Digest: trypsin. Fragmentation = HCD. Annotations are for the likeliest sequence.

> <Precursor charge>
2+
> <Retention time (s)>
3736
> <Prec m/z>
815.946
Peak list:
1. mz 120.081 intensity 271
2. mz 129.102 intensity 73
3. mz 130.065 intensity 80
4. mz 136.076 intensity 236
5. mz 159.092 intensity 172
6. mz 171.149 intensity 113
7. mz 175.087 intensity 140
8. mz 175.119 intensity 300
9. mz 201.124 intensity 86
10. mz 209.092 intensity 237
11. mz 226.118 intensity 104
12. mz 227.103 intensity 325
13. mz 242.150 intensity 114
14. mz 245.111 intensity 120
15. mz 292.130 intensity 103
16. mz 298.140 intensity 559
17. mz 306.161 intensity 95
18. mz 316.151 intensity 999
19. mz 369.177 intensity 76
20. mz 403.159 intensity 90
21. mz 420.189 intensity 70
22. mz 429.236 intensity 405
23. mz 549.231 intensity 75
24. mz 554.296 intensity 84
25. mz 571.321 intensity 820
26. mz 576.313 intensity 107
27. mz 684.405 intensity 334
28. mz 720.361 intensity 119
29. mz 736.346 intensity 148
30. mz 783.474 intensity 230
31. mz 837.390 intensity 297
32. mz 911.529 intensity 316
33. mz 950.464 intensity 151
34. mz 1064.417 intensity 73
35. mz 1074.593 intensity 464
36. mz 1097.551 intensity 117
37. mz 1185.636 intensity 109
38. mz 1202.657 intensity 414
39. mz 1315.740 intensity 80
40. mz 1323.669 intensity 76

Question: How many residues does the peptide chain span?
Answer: It has 14 residues.

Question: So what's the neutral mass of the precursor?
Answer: Subtract 1.00728 from the m/z and multiply the result by 2: 1629.877 Da.

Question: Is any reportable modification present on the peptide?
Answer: Yes, this peptide carries acetylation on the N-terminus.

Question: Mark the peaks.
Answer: {"imm Y": 136.08, "y1": 175.12, "b2-18": 227.10, "int IQ": 242.15, "b2": 245.11, "int QY": 292.13, "b3-18": 298.14, "b3": 316.15, "int QYQ": 420.19, "b4": 429.24, "y5-17": 554.30, "y5": 571.32, "y6": 684.41, "b6": 720.36, "y7": 783.47, "y8": 911.53, "y9": 1074.59, "y10-17": 1185.64, "y10": 1202.66, "y11": 1315.74}

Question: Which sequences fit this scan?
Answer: [Acetyl]-TTAIQYQVIPLADR
Confidence: firm
Alternatives: -

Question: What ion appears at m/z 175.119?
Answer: The annotation at m/z 175.119 is y1, which stands for the last residue (R), charge 1+.